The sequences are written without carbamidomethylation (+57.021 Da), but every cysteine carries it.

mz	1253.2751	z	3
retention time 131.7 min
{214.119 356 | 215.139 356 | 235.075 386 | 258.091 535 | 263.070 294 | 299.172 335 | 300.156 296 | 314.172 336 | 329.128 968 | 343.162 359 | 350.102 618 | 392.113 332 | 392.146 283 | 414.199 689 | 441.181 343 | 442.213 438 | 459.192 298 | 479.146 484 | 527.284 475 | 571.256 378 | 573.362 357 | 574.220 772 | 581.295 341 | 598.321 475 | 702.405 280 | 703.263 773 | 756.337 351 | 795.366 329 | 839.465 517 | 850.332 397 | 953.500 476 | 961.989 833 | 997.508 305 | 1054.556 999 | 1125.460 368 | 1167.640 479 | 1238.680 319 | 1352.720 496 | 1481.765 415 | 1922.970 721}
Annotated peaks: {"y5+": 573.362, "y6+": 702.405, "y7+": 839.465, "y8+": 953.500, "y9+": 1054.556, "y10+": 1167.640, "y11+": 1238.680, "y12+": 1352.720, "y13+": 1481.765, "y17+": 1922.970, "y17++": 961.989, "y18++": 997.508, "b9+": 1125.460, "b4-H2O+": 459.192, "b5-H2O+": 574.220, "b6-H2O+": 703.263, "b7-H2O+": 850.332, "a2+": 215.139, "internal-NV": 214.119, "internal-SM(ox)": 235.075, "internal-PC": 258.091, "internal-M(ox)D": 263.070, "internal-ALN": 299.172, "internal-VEA": 300.156, "internal-EAI": 314.172, "internal-APC": 329.128, "internal-NVE": 343.162, "internal-SM(ox)D": 350.102, "internal-M(ox)DE": 392.113, "internal-DEF": 392.146, "internal-NVEA": 414.199, "internal-IAPC": 442.213, "internal-SM(ox)DE": 479.146, "internal-PCALE": 571.256}
Potential peptides:
- ELSM(ox)DEFWALNVEAIAPCALENAITNHEAELIK	toss-up
- EISM(ox)DEFWALNVEAIAPCALENAITNHEAELIK	toss-up
These differ only by I and L, which have the same mass.
Measured neutral mass: 3756.803 Da

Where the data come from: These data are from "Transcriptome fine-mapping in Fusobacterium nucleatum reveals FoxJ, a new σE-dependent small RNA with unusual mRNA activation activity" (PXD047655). The sample comes from Fusobacterium nucleatum subsp. nucleatum ATCC 23726. Recorded for this sample: strain: ATCC 23726; material: cells; genome: NZ_CP028109.1. Peptides were generated by digestion with trypsin. MS instrument: Orbitrap Fusion | fragmentation: HCD.